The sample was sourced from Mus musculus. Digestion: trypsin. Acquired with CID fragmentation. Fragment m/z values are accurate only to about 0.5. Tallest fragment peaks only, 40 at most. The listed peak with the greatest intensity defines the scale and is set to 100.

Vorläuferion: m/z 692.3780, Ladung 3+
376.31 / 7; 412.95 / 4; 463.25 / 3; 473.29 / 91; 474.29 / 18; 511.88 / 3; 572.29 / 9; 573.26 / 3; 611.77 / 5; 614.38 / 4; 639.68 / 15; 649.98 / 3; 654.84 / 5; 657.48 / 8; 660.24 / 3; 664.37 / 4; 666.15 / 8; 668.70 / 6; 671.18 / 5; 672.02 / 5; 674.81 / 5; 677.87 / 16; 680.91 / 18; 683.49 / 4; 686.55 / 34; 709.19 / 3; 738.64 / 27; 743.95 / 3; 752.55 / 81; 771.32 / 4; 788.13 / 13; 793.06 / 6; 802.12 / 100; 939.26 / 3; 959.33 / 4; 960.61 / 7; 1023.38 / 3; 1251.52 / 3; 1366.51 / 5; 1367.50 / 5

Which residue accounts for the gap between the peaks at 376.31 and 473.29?
Taking the difference yields 96.98, in agreement with proline (P), residue mass 97.05.

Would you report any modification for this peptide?
Yes. Present: a TMT 6/10/11-plex tag on the N-terminus and a TMT 6/10/11-plex tag on K15.

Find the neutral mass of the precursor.
The expression (m/z − 1.00728) × 3 evaluates to 2074.112 Da.

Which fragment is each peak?
376.31 is y1, 412.95 is y5^2+, 473.29 is y2, 474.29 is y2 isotope, 572.29 is y3, 573.26 is y3 isotope, 664.37 is b4, 674.81 is b11-18^2+, 686.55 is p-18^3+, 752.55 is b12^2+, 802.12 is b13^2+, 939.26 is y6, 1023.38 is b8, 1251.52 is b10, 1366.51 is b11, 1367.50 is b11 isotope

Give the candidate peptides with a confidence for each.
[+229.1629]-SFSLSGSQIDDHVPK[+229.1629]
Posterior probability: 0.99

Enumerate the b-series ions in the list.
b4, b8, b10, b11, b12 and b13.

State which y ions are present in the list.
y1, y2, y3, y5 and y6.

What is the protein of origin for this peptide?
Dihydropyrimidinase-related protein 5 (Dpysl5, Q9EQF6), residues 532 to 546.

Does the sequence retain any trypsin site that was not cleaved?
Zero missed sites.